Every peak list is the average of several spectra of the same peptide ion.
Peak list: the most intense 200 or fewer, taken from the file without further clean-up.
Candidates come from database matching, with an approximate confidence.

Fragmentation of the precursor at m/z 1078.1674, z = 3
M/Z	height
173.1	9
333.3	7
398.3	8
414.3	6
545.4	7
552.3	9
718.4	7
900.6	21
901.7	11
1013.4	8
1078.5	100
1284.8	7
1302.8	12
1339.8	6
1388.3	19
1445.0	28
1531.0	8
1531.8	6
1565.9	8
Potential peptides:
  ATTADGAVVDGGEREEDAGEWTDQELELLR - 0.60
  none of these - 0.40
Assigned peaks:
* 173.1 = b2
* 900.6 = y7
* 1284.8 = y10-18
* 1302.8 = y10
* 1445.0 = y26^2
* 1531.0 = y28^2

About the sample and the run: Derived from Zea mays. Frag. method: HCD. Fragment masses are of low resolution, good to about 0.5 m/z.